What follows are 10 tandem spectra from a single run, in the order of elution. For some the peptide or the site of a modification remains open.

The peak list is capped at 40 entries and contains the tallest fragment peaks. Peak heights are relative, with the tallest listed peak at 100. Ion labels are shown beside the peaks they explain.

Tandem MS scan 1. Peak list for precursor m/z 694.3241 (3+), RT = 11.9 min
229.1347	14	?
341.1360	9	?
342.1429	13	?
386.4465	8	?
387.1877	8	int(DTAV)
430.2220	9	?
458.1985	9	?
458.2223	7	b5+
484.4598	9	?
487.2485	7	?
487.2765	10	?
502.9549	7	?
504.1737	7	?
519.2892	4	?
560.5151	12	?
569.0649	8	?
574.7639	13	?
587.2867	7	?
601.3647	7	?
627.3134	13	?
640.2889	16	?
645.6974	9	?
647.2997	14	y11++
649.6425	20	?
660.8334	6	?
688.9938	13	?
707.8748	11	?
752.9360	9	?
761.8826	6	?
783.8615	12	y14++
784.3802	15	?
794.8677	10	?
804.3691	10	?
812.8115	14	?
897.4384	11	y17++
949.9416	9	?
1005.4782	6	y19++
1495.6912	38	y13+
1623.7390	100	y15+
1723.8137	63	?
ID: ADTAVGATTEPEH[Carbamidomethyl]GGDPSRR, 30%
Measured neutral mass: 2079.950 Da

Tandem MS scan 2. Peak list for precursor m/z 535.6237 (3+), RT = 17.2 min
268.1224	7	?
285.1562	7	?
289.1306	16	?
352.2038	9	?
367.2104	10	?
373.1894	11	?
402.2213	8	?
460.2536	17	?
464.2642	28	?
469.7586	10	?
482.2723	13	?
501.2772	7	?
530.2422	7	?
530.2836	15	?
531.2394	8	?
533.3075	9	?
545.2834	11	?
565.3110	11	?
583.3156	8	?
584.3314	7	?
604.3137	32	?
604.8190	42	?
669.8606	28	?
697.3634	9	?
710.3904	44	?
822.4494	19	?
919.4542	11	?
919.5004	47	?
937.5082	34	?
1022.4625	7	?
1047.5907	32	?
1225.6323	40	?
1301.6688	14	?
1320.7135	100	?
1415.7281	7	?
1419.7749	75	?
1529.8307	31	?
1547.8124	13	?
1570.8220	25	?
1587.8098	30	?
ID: no peptide assigned
Measured neutral mass: 1603.849 Da

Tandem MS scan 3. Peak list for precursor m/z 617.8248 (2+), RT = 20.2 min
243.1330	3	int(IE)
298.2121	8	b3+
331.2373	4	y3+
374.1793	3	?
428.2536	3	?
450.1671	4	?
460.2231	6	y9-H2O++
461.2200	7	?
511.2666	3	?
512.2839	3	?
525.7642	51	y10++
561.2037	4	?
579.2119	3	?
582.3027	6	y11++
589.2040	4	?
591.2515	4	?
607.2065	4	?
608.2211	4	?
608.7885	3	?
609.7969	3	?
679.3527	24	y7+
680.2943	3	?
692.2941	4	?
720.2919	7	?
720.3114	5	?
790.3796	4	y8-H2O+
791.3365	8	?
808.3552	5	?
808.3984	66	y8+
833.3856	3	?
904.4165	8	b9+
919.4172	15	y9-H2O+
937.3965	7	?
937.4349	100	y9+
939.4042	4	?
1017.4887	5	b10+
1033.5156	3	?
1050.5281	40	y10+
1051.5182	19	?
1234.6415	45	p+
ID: ALIEEN[Ammonia-loss]GGHIAK, 70%
Measured neutral mass: 1233.635 Da

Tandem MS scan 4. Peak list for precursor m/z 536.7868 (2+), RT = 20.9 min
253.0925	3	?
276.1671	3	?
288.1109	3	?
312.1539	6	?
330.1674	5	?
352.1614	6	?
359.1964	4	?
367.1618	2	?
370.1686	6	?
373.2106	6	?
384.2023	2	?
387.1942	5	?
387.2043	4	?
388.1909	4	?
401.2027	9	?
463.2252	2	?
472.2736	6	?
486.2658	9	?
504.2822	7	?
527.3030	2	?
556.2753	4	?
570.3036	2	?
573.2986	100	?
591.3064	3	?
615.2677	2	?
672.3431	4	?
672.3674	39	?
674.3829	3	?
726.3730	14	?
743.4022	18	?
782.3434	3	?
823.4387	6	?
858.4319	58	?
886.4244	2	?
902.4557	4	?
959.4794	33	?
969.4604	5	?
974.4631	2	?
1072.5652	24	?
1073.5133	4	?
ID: no peptide assigned
Measured neutral mass: 1071.559 Da

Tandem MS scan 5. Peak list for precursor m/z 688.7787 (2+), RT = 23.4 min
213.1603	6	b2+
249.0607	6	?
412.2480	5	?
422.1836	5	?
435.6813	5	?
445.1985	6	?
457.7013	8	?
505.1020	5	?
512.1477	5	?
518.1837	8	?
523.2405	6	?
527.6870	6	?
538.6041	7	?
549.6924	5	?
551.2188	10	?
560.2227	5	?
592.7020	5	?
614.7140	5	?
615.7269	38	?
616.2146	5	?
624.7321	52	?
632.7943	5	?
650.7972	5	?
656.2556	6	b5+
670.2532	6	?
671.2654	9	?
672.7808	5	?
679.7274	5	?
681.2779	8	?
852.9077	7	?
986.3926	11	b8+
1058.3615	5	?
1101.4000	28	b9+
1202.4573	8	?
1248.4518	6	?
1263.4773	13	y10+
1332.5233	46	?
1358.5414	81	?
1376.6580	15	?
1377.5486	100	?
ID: IVEFETNDDEK + a calcium ion in place of two protons (+37.947 Da) (site open), 40%
Measured neutral mass: 1375.543 Da

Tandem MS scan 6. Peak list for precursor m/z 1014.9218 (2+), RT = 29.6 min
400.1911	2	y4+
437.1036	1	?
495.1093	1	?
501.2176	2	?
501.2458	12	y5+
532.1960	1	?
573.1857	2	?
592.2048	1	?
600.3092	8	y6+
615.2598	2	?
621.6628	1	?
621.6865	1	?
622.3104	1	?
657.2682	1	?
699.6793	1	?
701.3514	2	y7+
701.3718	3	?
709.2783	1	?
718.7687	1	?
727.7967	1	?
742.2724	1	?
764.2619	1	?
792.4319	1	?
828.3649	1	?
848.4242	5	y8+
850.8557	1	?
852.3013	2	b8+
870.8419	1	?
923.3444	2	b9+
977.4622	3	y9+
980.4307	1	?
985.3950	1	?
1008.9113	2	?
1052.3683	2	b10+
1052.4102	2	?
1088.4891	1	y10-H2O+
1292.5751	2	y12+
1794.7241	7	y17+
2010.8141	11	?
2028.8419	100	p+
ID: YADNGSEDAEEFTVTAN[Ammonia-loss]GR, 70%
Measured neutral mass: 2027.829 Da

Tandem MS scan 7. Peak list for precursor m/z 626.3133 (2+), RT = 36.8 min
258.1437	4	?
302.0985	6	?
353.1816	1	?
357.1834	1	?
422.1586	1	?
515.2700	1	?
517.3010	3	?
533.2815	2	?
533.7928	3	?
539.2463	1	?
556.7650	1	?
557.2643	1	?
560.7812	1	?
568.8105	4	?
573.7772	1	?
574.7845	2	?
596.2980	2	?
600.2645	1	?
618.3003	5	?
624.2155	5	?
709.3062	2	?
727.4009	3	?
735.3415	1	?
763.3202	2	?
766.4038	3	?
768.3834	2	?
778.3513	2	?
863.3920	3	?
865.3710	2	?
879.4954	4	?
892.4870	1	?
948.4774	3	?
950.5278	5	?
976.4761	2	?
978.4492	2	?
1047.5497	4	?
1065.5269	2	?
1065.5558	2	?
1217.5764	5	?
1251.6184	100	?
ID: none found
Measured neutral mass: 1250.612 Da

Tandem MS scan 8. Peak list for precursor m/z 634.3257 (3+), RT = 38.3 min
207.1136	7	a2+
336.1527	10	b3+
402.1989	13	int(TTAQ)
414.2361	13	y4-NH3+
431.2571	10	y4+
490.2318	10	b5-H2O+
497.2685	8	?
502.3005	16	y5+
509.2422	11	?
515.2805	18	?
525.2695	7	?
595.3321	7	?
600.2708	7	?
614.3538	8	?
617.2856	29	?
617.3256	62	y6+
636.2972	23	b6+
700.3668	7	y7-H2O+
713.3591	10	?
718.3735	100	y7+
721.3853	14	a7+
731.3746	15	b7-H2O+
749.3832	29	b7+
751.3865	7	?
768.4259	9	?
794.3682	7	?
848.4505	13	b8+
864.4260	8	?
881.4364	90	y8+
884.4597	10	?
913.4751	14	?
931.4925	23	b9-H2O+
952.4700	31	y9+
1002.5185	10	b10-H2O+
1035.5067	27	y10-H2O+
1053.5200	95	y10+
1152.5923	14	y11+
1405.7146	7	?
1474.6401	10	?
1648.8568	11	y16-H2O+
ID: AYTTAQLVTAYTN[Deamidated]ANLGK, 99%
Measured neutral mass: 1899.955 Da

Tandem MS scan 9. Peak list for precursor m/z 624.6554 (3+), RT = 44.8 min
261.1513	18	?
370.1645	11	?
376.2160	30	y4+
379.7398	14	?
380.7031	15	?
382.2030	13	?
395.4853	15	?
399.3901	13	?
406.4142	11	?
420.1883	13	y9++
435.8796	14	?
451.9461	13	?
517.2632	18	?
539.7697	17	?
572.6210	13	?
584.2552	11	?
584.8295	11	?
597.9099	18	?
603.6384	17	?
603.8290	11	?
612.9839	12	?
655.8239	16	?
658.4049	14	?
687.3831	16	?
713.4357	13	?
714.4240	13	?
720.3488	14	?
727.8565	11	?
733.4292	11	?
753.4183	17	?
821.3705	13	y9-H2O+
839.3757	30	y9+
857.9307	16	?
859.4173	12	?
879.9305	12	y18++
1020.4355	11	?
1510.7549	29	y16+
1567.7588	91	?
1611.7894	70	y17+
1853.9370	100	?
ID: LFTGPVAIAYGPDAVSAAK with an aluminium ion in place of three protons (+23.958 Da); the site is not settled, 40%
Measured neutral mass: 1870.944 Da

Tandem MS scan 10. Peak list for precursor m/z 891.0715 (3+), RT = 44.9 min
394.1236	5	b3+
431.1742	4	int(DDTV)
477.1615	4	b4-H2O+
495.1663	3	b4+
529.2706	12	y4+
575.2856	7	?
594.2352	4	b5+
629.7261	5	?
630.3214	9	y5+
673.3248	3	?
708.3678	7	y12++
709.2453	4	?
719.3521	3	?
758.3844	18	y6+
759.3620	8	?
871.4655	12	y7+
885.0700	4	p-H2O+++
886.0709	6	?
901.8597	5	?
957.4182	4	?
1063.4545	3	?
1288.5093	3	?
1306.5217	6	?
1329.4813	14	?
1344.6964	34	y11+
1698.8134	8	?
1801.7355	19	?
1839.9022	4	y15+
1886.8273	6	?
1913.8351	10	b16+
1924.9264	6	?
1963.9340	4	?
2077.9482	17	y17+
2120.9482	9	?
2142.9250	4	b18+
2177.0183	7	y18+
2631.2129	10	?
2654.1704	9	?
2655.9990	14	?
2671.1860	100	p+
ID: YDDTVDTYNFAPVNYIQTPQER + a sodium ion in place of a proton (+21.982 Da) (site open), 40%
Measured neutral mass: 2670.193 Da

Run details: The specimen is from Caulobacter vibrioides NA1000. Conditions of this sample: strain: NA1000; medium: PYE. Proteins were proteolysed with trypsin. Spectrometer: timsTOF Pro.